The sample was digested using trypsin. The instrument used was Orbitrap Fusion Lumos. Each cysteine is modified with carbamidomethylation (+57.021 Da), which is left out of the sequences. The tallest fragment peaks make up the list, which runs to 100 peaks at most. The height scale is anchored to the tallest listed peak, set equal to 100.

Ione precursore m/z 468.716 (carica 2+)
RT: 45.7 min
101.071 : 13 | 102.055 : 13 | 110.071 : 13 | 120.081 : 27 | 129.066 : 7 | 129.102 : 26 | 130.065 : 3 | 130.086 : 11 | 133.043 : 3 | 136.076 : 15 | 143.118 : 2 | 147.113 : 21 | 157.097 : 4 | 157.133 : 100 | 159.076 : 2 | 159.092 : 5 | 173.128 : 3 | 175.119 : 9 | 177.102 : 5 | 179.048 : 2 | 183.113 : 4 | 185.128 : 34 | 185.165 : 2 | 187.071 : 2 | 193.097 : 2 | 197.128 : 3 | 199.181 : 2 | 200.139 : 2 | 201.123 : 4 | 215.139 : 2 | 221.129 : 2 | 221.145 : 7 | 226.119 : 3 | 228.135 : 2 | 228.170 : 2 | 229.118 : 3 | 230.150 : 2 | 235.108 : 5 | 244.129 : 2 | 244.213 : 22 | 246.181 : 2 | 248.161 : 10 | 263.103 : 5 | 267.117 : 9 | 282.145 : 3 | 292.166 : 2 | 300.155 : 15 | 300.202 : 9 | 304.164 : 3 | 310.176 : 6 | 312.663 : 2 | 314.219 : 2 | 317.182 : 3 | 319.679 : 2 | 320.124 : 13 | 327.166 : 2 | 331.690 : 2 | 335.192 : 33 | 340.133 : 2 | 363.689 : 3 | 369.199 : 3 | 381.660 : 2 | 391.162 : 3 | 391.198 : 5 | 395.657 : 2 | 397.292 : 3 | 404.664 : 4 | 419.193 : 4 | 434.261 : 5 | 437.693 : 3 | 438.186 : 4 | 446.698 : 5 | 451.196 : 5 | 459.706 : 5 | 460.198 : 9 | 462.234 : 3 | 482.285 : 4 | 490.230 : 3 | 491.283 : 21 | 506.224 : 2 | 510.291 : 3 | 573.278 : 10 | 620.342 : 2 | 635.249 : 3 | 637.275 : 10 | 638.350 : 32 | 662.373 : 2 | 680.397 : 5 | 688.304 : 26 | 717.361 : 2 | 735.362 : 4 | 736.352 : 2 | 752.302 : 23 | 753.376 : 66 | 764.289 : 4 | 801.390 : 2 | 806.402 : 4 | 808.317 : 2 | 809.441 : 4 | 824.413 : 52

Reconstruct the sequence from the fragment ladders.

The precursor's neutral mass is 935.417 Da, given m/z 468.716 and charge 2+.

With water plus a proton (19.018) as the starting point, the y ladder from the C-terminus reads:
y1 175.119: +156.101 = R
y2 304.164: +129.045 = E
y3 451.196: +147.032 = M(+15.99)
y4 637.275: +186.079 = W
y5 752.302: +115.027 = D
Between the last y ion and the whole peptide (MH+): 184.12 = a gap, perhaps A + L/I

Starting from a proton (1.007), the b series reads from the N-terminus:
b2 185.128: +184.121 = a gap, perhaps A + L/I
b3 300.155: +115.027 = D

So far the sequence reads <184.121>DWM[Oxidation]ER, with masses in place of the unread parts.

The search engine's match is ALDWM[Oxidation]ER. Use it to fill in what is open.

- AL: calculated 184.121, observed 184.121
Whole peptide: calculated 935.417 Da, measured 935.417.

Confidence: very strong
Peaks accounted for: a2 at 157.133, b2 at 185.128, y5-CH4SO at 688.304, y5 at 752.302, b3 at 300.155, immonium E at 102.055, y4 at 637.275, y4-CH4SO at 573.278, y1 at 175.119, prec-NH3^2 at 460.198, y3 at 451.196, immonium W at 159.092, prec-H2O^2 at 459.706, b3-H2O at 282.145, y2 at 304.164, y6-CH4SO at 801.390
Probably mixed in: LADFGVSTK (2+), giving y1 at 147.113, y2 at 248.161, y3 at 335.192, y4 at 434.261, y5 at 491.283, y6 at 638.350, y7 at 753.376, y8 at 824.413